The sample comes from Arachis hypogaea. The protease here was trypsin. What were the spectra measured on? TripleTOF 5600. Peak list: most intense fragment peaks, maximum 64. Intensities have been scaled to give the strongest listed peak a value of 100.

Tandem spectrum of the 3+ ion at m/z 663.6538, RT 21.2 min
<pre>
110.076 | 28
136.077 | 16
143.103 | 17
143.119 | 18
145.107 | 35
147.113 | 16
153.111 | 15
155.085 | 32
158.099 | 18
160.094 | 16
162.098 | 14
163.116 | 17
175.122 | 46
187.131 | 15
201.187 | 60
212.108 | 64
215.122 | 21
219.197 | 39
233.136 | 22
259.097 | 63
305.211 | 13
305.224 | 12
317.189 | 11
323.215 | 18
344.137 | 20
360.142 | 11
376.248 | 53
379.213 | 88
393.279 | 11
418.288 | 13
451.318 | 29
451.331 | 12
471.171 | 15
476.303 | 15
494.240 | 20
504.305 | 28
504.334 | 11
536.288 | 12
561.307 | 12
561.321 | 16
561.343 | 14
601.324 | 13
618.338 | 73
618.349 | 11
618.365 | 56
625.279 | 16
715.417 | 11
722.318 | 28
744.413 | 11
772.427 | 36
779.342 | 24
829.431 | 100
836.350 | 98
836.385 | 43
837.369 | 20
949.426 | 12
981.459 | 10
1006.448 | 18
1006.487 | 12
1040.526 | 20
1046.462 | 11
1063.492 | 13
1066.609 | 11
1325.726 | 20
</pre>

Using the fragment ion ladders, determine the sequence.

With a charge of 3+, the precursor at m/z 663.6538 amounts to 1987.940 Da as a neutral molecule.

y series, C-terminal end first, starting from the mass of water plus a proton (19.018):
y? 379.213: +360.195 = a gap, not read here
y? 494.240: +115.027 = D
y? 625.279: +131.039 = M
y? 722.318: +97.039 = P
y? 779.342: +57.024 = G
y? 1006.487: +227.145 = a gap, perhaps A + R, or L/I + N, or Q + V
y? 1063.492: +57.005 = G
MH+ minus the last y ion: 925.45 = a gap, not read here

b series, reading in from the N-terminus, initial value a proton (1.007):
b1 376.248: +375.241 = A with the terminal +304.21
b2 504.305: +128.057 = Q
b3 561.321: +57.016 = G
b4 618.349: +57.028 = G
b5 715.417: +97.068 = P
b6 772.427: +57.010 = G
b7 829.431: +57.004 = G
b? 1040.526: +211.095 = a gap, perhaps N + P

Given the precursor mass, the b ion at 829.431 and the y ion at 1063.492 break bonds that are 97.03 apart: P
Given the precursor mass, the b ion at 1040.526 and the y ion at 1006.487 break bonds that are 57.06 apart: G
Given the precursor mass, the b ion at 1040.526 and the y ion at 779.342 break bonds that are 170.09 apart: a gap, perhaps A + V, or G + L/I

Together the steps give (itraq8)-AQGGPGGPGG[170.09 Da]GPMD[360.195 Da], with each open stretch written as its mass.

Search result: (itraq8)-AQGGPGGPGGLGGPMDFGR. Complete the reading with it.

LG accounts for the 170.09 gap (calc. 170.106).
FGR accounts for the 360.195 gap (calc. 360.191).
The whole peptide comes to 1987.984 Da, against 1987.940 measured.

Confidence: 99%
Fragment annotation:
- tag ion, 305.211
- b1, 376.248
- y3, 379.213
- y4, 494.240
- b2, 504.305
- b3, 561.321
- b4-NH3, 601.324
- b4, 618.349
- y5, 625.279
- b5, 715.417
- y6, 722.318
- b6, 772.427
- y7, 779.342
- b7, 829.431
- y8, 836.385
- y10, 1006.487
- b10, 1040.526
- y11-NH3, 1046.462
- y11, 1063.492